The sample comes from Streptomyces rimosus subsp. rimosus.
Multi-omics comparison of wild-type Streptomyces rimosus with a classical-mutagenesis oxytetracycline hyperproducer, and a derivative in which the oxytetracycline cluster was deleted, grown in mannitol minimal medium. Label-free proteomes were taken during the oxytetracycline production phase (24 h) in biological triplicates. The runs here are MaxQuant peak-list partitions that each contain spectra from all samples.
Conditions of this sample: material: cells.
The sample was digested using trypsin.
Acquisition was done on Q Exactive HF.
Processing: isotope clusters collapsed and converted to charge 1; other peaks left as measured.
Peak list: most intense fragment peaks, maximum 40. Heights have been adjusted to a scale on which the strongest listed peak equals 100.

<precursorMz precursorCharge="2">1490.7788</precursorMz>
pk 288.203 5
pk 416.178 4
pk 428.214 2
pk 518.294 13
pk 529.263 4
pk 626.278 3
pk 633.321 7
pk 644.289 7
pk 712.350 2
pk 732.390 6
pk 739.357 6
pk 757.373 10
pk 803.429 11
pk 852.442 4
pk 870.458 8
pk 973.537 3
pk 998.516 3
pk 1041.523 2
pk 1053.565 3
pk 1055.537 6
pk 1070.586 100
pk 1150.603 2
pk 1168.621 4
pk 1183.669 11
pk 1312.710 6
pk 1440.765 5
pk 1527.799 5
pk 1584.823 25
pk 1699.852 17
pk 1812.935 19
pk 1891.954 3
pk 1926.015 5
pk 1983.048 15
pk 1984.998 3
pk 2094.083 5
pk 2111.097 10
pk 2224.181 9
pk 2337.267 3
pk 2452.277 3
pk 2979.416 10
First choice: TDAQLDLLQGLLDGSQEIPGLAVDTELR
Certainty: firm, 99%
Other contenders: n/a
Formula: C128H214N34O47
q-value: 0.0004
From protein: Aminopeptidase N (pepN5, A0ABY3Z653)
Species: Streptomyces rimosus
Order taken from the database: T1-Q4, G20-L21, T25-E26, L27-R28
Fragment annotation: y2 288.20, b4 416.18, DAQL internal 428.21, y4 518.29, b5 529.26, b6-H2O 626.28, y5 633.32, b6 644.29, y6 732.39, b7-H2O 739.36, b7 757.37, y7 803.43, b8-H2O 852.44, b8 870.46, y9 973.54, b9 998.52, y10-NH3 1053.57, b10 1055.54, y10 1070.59, b11-H2O 1150.60, b11 1168.62, y11 1183.67, y12 1312.71, y13 1440.77, y14 1527.80, y15 1584.82, y16 1699.85, y17 1812.94, y18 1926.02, y19 1983.05, y20-NH3 2094.08, y20 2111.10, y21 2224.18, y22 2337.27, y23 2452.28